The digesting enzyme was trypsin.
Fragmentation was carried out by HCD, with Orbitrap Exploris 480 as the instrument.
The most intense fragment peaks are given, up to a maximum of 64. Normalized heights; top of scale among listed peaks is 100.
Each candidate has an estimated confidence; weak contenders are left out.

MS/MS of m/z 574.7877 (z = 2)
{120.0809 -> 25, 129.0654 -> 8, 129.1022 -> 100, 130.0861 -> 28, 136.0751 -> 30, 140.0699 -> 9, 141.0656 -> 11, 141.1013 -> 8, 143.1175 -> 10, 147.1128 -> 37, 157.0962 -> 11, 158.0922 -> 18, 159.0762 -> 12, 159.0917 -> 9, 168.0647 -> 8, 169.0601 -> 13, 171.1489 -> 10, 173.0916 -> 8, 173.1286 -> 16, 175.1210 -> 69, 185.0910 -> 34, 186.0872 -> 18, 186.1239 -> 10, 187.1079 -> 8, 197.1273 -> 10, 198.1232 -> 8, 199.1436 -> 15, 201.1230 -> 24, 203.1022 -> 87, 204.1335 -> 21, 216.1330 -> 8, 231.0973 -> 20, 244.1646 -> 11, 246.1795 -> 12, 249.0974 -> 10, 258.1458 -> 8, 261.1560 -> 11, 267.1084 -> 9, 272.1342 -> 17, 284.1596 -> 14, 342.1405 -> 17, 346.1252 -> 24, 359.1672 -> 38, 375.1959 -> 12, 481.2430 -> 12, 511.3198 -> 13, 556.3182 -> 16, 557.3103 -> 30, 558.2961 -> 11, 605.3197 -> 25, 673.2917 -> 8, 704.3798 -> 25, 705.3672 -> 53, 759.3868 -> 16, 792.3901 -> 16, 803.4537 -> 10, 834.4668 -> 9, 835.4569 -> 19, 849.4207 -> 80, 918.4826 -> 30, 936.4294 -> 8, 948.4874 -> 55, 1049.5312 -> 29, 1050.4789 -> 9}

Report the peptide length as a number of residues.
10 residues.

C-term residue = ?
It is lysine (K).

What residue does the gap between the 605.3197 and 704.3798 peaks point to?
For a gap of 99.0601, the match is valine (V), with residue mass 99.0684.

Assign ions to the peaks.
  147.1128 y1 +K
  246.1795 y2 +V
  605.3197 y5 +TEE
  704.3798 y6 +V
  803.4537 y7 +V
  918.4826 y8 +D
  231.0973 b2 +TE
  346.1252 b3 +D
  129.1022 y1-H2O
  130.0861 y1-NH3
  203.1022 a2

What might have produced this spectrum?
TEDVVTEEVK
ID confidence: confident, 99%
Could also be: none